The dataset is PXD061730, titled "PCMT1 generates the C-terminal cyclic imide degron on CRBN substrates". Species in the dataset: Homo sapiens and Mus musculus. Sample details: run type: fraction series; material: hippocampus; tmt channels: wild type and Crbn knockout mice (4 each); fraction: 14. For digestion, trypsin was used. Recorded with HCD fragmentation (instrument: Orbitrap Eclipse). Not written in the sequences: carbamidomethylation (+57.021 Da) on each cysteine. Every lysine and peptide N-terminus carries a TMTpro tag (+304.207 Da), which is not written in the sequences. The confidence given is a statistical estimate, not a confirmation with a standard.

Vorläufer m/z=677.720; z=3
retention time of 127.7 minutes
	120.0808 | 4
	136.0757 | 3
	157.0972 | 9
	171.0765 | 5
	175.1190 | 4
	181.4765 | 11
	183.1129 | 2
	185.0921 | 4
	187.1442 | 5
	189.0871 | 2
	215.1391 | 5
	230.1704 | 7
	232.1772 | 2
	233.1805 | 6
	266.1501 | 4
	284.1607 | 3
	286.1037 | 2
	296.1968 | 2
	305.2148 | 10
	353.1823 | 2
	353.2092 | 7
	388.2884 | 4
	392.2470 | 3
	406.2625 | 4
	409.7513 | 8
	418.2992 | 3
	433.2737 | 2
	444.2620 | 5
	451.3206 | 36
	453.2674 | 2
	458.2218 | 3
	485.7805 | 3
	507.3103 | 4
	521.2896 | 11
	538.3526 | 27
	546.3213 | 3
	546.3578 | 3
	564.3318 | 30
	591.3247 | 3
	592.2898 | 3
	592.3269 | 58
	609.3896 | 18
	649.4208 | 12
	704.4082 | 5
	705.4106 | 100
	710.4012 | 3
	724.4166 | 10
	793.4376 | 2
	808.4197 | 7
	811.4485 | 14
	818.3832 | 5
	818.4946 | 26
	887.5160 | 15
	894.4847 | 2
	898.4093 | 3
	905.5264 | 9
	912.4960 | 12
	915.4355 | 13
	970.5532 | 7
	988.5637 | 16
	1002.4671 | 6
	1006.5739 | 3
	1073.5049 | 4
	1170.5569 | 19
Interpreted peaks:
451.3206  y1
538.3526  y2
609.3896  y3
724.4166  y4
811.4485  y5
912.4960  y6
392.2470  b1
521.2896  b2
592.3269  b3
705.4106  b4
818.4946  b5
905.5264  b6
1006.5739  b7
296.1968  y3-H2O^2+
793.4376  y5-H2O
894.4847  y6-H2O
887.5160  b6-H2O
988.5637  b7-H2O
564.3318  a3
171.0765  internal ST-H2O
187.1442  internal TL-CO
189.0871  internal ST
215.1391  internal TL
305.2148  cleaved tag
Top hit: SEALLSTLTSDASK
ID confidence: very high
PTMs: only the fixed ones
Chemical formula: C75[13C]14H153N17[15N]4O31
Monoisotopic mass: 2030.1392 Da
Intensity explained: 67%
Cleavages seen: 13 of 13
Precursor neutral mass: 2030.138 Da